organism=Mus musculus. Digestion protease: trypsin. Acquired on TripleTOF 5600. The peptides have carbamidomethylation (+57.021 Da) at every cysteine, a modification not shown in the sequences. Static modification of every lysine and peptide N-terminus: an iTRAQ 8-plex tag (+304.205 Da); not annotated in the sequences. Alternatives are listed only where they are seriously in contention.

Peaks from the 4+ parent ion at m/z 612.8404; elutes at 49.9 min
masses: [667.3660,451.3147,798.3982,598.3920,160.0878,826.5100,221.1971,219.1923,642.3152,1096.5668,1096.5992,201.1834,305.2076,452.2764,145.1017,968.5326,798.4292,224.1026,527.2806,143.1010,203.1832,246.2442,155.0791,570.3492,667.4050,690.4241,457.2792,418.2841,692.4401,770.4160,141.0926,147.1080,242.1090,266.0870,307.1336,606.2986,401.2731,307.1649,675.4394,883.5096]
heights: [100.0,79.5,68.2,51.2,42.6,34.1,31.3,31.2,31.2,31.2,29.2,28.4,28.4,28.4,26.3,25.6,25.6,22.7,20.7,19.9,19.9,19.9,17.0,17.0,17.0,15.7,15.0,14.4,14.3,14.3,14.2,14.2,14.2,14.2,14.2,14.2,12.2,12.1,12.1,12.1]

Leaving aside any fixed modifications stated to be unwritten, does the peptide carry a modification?
No modifications to list.

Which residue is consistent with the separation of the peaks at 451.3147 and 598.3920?
The residue mass of phenylalanine (F) is 147.0684, which matches the gap of 147.0773.

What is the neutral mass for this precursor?
Take the m/z, subtract 1.00728, multiply what remains by 4, and you get 2447.332 Da.

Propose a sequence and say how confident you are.
FTNMLGQPGSTALDLFK
Conf.: secure

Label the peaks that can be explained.
305.21 intact tag; 451.31 y1+; 452.28 b1+; 527.28 internal PGSTAL; 598.39 y2+; 667.37 b3+; 770.42 a4+; 798.40 b4+; 826.51 y4+; 968.53 b6+; 1096.57 b7+

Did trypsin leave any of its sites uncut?
Zero missed sites.